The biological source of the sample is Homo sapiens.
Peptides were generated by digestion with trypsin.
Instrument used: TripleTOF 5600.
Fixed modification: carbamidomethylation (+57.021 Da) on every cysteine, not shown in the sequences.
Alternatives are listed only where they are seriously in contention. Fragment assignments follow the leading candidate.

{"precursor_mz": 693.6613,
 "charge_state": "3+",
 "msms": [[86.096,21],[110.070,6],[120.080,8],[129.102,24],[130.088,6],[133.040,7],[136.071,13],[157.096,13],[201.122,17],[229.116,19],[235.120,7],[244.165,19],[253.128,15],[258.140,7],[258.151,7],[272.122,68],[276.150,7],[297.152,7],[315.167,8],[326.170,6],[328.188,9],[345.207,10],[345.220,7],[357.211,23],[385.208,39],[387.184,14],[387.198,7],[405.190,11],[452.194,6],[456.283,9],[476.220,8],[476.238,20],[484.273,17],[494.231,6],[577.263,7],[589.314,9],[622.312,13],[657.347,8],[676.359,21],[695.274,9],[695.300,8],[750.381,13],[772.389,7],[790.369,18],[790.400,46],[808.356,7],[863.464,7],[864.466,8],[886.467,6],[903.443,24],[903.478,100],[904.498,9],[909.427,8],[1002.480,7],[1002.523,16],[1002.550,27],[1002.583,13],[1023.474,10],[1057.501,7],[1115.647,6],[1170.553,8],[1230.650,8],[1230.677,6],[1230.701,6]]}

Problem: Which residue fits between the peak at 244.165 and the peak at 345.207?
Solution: The gap is 101.042, which matches threonine (T), residue mass 101.048.

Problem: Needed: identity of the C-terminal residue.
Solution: K = lysine.

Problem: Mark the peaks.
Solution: immonium L/I at 86.096, immonium H at 110.070, immonium F at 120.080, y1-H2O at 129.102, y1-NH3 at 130.088, y2 at 244.165, y3-NH3 at 328.188, y3 at 345.207, y9-NH3(2+) at 577.263, y5 at 622.312, b5 at 695.300, y6 at 750.381, b6-H2O at 790.369, y7 at 863.464, y7+i at 864.466, b7 at 909.427, y8 at 1023.474, y9 at 1170.553

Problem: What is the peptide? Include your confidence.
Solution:
  WQHNEITFCIQNYTPK | high, 99%

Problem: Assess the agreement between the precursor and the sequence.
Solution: Error in ppm: -2.8 (calculated m/z 693.6633).